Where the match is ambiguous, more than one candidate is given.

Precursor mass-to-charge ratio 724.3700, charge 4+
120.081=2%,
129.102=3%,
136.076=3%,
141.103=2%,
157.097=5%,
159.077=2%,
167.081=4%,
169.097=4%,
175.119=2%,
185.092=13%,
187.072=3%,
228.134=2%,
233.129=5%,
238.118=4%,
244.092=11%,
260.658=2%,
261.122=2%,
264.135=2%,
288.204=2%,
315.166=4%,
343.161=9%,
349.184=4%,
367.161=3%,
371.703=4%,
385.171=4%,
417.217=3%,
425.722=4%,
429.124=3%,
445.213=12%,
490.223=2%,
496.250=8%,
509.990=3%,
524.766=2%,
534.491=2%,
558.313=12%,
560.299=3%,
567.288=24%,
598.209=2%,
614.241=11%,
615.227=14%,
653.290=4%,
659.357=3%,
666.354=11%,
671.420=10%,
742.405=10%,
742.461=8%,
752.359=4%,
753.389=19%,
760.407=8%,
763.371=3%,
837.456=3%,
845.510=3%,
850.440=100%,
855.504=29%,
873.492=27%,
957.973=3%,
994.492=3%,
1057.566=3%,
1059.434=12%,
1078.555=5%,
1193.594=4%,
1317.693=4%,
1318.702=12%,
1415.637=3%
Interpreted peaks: 175.119: y1+, 349.184: y3+, 496.250: y4+, 567.288: y5+, 666.354: y6+, 753.389: y7+, 850.440: y8+, 425.722: y8++, 1078.555: y10+, 558.313: b5+, 659.357: b6+, 760.407: b7+, 873.492: b8+, 1057.566: b10+, 1317.693: b12+, 742.405: b7-H2O+, 371.703: b7-H2O++, 141.103: int(PA-CO), 157.097: int(PS-CO), 159.077: int(AS), 167.081: int(PS-H2O), 169.097: int(PA), 185.092: int(PS), 233.129: int(PY-CO), 244.092: int(EN), 261.122: int(PY), 343.161: int(NDI), 385.171: int(PASE), 614.241: int(PASEND), 120.081: imm(F), 136.076: imm(Y), 1318.702: b12+ isotope
Leading candidate: HGHLLTTIPSPYPASENDIPSVAFSSR as its M+1 isotope
Chance of being right: 0.85
PTMs: none | Elemental formula: C129H197N35O41 | Explained intensity: 68% | Cleavages seen: 14 of 26 | Taxon: Homo sapiens | Observed mass: 2893.451 Da (M+1 peak)

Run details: Sample species: Homo sapiens. Protease: trypsin. Fragmentation type: HCD.